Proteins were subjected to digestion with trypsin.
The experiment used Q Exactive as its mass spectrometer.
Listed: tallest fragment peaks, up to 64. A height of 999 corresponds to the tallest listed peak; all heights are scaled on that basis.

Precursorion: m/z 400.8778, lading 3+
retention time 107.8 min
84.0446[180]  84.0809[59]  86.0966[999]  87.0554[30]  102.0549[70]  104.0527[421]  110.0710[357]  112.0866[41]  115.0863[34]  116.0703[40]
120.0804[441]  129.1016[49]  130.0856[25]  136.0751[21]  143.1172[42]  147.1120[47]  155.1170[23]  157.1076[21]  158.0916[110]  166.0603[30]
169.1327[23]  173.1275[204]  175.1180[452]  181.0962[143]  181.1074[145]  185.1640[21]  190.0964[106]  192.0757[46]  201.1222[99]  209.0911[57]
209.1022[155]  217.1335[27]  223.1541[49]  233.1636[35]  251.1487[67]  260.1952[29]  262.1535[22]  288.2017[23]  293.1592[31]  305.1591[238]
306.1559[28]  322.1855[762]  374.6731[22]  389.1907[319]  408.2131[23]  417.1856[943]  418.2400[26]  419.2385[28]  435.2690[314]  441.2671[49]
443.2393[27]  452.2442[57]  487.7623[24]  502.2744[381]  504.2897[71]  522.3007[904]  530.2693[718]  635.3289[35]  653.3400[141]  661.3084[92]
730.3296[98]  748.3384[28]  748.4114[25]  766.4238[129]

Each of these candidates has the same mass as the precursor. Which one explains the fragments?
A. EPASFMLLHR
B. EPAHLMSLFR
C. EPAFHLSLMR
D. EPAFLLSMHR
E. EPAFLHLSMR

B.

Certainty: firm, 99%
Peak assignments: {"immonium E-H2O": 84.0446, "immonium L/I": 86.0966, "a1": 102.0549, "immonium M": 104.0527, "immonium H": 110.0710, "immonium R-NH3": 112.0866, "immonium F": 120.0804, "y1-H2O": 157.1076, "y1-NH3": 158.0916, "int SL-CO": 173.1275, "y1": 175.1180, "int AH-CO": 181.1074, "int SL": 201.1222, "b2-H2O": 209.0911, "int AH": 209.1022, "int HL-CO": 223.1541, "int HL": 251.1487, "y2-NH3": 305.1591, "int PAH": 306.1559, "y2": 322.1855, "b7-H2O^2": 374.6731, "b4-H2O": 417.1856, "y3-NH3": 418.2400, "int PAHL": 419.2385, "y3": 435.2690, "y7-H2O^2": 443.2393, "y7^2": 452.2442, "y8^2": 487.7623, "y4-H2O": 504.2897, "y4": 522.3007, "b5-H2O": 530.2693, "y5-H2O": 635.3289, "y5": 653.3400, "b6-H2O": 661.3084, "b7-H2O": 748.3384, "y6-H2O": 748.4114, "y6": 766.4238}